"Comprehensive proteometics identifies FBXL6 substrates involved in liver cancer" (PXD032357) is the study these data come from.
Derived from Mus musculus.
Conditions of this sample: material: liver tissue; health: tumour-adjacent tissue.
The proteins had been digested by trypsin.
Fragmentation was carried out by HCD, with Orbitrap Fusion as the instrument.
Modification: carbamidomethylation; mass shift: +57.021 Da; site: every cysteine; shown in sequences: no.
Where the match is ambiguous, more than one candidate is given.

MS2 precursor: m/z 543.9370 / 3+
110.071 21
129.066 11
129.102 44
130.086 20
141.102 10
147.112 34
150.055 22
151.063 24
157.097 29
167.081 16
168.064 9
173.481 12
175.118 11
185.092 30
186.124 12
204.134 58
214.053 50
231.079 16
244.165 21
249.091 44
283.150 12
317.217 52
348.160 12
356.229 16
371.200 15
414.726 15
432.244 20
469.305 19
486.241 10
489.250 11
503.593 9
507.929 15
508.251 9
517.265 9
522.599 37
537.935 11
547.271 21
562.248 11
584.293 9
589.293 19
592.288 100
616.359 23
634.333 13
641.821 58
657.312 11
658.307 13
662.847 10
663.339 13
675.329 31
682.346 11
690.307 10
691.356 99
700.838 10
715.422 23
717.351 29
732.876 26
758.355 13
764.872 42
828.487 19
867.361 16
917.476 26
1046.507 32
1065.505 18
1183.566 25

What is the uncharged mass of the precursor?
Applying (m/z − 1.00728) × 3 yields 1628.789 Da.

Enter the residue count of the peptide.
13 amino acid residues.

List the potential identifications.
TM(+15.99)VVHEK(+114.04)QDDLGK
How sure: 99%

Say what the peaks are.
110.071 = Imm-H, 129.102 = y1-H2O, 130.086 = y1-NH3, 147.112 = y1, 185.092 = b2-CH4SO, 186.124 = y2-H2O, 204.134 = y2, 231.079 = b2-H2O, 249.091 = b2, 317.217 = y3, 348.160 = b3, 371.200 = int. K(+114.04)Q, 432.244 = y4, 522.599 = parent-CH4SO+++, 537.935 = parent-H2O+++, 547.271 = y5, 592.288 = y9++, 641.821 = y10++, 658.307 = y6-NH3, 675.329 = y6, 682.346 = y11-H2O++, 691.356 = y11++, 732.876 = y12-CH4SO++, 764.872 = y12++, 1046.507 = y8, 1065.505 = b8-H2O, 1183.566 = y9

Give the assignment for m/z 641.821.
At m/z 641.821 the ion is y10++, which denotes the last 10 residues (VHEKQDDLGK), charge 2+.

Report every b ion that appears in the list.
b2 and b3.